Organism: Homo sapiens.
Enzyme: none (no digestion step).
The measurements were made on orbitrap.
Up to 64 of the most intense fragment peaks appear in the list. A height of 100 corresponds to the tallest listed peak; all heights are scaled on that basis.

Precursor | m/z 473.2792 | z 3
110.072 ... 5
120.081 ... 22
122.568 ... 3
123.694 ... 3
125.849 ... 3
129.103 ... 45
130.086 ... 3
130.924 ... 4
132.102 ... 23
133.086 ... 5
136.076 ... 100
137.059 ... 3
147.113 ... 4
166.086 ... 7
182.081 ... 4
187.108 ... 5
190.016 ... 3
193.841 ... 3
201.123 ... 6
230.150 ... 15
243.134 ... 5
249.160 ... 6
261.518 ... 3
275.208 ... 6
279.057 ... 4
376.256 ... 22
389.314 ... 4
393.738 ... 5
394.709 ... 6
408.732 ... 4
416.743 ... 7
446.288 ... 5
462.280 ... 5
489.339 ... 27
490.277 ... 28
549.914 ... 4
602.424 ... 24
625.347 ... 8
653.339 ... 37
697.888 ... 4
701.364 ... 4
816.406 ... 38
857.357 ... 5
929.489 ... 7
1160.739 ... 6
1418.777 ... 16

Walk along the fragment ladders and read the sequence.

A neutral mass of 1416.816 Da follows from the precursor at m/z 473.2792 with charge 3+.

y ions in order from the C-terminus, measured from water plus a proton (19.018):
y1 147.113: +128.095 = K
y2 275.208: +128.095 = K
y3 376.256: +101.048 = T
y4 489.339: +113.083 = L/I
y5 602.424: +113.085 = L/I
MH+ minus the last y ion: 815.40 = a gap, left open

b-ion series, N-terminus onward, starting at 1.007 (a proton):
b ion 490.277: +489.270 = a gap, left open
b ion 653.339: +163.062 = Y
b ion 816.406: +163.067 = Y
b ion 929.489: +113.083 = L/I

What the steps support is (489.270 Da)YYLLTKK; they leave the rest open. L stands for leucine or isoleucine, which have the same mass.

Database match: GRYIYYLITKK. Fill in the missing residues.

Gap 489.270 -> GRYI (489.270)
Total: 1416.813 Da calculated, 1416.816 Da from the precursor.

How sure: 99%
Annotated peaks: 129.103 [y1-H2O+], 130.086 [y1-NH3+], 136.076 [imm Y], 147.113 [y1+], 230.150 [internal TK], 275.208 [y2+], 376.256 [y3+], 462.280 [a4+], 489.339 [y4+], 490.277 [b4+], 602.424 [y5+], 625.347 [a5+], 653.339 [b5+], 816.406 [b6+], 929.489 [b7+]